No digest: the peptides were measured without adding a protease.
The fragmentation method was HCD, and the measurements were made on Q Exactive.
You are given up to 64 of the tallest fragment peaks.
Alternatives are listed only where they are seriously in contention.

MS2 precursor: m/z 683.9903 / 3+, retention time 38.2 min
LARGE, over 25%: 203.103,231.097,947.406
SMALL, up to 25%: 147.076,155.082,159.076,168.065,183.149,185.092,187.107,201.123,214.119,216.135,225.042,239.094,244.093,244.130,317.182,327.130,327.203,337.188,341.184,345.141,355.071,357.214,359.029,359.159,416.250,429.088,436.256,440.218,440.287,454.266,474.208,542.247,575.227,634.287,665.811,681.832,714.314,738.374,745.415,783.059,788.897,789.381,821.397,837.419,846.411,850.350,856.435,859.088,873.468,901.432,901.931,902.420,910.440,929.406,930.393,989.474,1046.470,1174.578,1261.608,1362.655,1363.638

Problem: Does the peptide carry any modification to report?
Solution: No reportable modification.

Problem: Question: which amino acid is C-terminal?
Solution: That is glutamine (Q).

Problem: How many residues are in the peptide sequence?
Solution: Number of residues: 18.

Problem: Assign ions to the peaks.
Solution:
147.076	y1
634.287	y5
850.350	y7
947.406	y8
474.208	y8++
1046.470	y9
1174.578	y10
1261.608	y11
1362.655	y12
681.832	y12++
738.374	y13++
788.897	y14++
846.411	y15++
910.440	y16++
231.097	b2
359.159	b3
575.227	b5
929.406	y8-H2O
930.393	y8-NH3
837.419	y15-H2O++
901.432	y16-H2O++
901.931	y16-NH3++
203.103	a2
216.135	int(SK)
244.093	int(QD)
317.182	int(TSK)
327.130	int(QDT-H2O)
345.141	int(QDT)
416.250	int(TSKV)

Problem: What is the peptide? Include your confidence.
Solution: TEQDTITSKVPTDREDSQ
Match probability: 0.99

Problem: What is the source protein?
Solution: Semaphorin-4D (SEMA4D, Q92854), residues 817 to 834.

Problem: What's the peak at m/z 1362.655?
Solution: m/z 1362.655, ion y12, the last 12 residues (TSKVPTDREDSQ), charge 1+.